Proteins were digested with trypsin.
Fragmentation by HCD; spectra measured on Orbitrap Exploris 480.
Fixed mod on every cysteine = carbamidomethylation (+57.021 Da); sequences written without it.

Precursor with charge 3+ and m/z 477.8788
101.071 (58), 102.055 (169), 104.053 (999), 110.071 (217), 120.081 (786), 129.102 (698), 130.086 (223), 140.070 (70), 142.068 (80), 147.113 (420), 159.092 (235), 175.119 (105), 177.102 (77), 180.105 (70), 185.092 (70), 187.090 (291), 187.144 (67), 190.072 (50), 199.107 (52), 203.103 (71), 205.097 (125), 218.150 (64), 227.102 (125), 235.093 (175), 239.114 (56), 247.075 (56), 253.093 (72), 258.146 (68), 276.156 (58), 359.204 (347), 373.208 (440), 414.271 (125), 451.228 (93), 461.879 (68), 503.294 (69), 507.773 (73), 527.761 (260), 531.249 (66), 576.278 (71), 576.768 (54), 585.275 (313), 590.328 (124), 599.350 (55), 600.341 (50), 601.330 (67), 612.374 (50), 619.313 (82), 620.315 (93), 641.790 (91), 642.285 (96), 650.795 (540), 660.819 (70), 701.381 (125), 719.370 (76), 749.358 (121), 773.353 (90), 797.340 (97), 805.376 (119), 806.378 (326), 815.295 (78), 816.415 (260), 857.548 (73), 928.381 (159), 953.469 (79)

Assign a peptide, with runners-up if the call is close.
MMDTHDTNLPEK (confident)

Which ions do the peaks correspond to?
y1+ 147.113, y2+ 276.156, y3+ 373.208, y5+ 600.341, y6+ 701.381, y7+ 816.415, y8+ 953.469, y9++ 527.761, y10++ 585.275, y11++ 650.795, y1-H2O+ 129.102, y1-NH3+ 130.086, y2-H2O+ 258.146, y10-NH3++ 576.768, y11-H2O++ 641.790, y11-NH3++ 642.285, a2+ 235.093, internal PE-CO 199.107, internal PE 227.102, internal TH 239.114, internal MD 247.075, internal HD 253.093, immonium E 102.055, immonium M 104.053, immonium H 110.071